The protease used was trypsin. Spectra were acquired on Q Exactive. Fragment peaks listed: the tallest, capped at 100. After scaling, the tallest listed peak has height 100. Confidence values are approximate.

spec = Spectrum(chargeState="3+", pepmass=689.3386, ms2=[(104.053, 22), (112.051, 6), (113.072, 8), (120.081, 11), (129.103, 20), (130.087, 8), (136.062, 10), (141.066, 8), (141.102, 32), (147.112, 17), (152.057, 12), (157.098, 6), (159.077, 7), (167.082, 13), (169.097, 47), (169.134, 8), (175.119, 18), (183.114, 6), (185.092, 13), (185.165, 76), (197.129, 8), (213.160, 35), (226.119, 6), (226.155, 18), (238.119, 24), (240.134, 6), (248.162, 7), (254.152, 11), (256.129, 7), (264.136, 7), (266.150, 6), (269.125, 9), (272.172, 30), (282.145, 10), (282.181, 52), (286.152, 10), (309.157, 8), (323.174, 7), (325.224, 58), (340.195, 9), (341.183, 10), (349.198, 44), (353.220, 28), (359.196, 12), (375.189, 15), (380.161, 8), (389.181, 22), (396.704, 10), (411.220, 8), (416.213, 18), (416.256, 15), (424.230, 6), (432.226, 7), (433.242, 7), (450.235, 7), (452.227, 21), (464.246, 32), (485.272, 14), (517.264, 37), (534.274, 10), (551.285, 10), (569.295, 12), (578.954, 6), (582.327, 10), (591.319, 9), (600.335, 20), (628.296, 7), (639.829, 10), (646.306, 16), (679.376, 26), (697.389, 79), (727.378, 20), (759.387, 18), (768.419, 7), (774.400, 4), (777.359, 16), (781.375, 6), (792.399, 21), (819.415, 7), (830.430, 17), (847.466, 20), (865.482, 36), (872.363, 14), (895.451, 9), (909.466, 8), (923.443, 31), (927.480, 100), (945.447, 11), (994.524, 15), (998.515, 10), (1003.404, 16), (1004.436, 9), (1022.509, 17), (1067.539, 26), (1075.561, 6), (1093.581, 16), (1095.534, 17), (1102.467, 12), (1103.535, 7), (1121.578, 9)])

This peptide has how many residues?
The peptide has 20 residues.

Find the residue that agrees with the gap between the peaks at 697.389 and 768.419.
The step is 71.030; alanine (A) has residue mass 71.037 and matches it.

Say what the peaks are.
104.053  immonium M
129.103  y1-H2O
130.087  y1-NH3
147.112  y1
226.119  PAG internal
238.119  SPA-H2O internal
248.162  y2
256.129  SPA internal
264.136  PPS-H2O internal
266.150  PPA internal
269.125  b2-NH3
282.145  PPS internal
286.152  b2
323.174  PPAG internal
340.195  y7-H2O^2
349.198  y7^2
416.256  y4
424.230  y9-H2O^2
433.242  y9^2
450.235  PAPPS internal
452.227  b4-H3PO4
485.272  y5-H2O
551.285  PPSPAT internal
582.327  y6-H2O
600.335  y6
679.376  y7-H2O
697.389  y7
768.419  y8
774.400  b8-H3PO4
847.466  y9-H2O
865.482  y9
872.363  b8
1003.404  b9
1102.467  b10

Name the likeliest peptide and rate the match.
ERPS(ph)PPAGMVVPAPPSPATK
Confidence in the match: fairly high, 90%

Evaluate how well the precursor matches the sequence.
The theoretical m/z is 689.3429, which gives an error of -6.2 ppm.

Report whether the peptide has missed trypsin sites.
Zero missed sites.

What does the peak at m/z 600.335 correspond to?
At m/z 600.335: y6, corresponding to the last 6 residues (PSPATK), charge 1+.

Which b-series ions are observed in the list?
b2, b8, b9 and b10.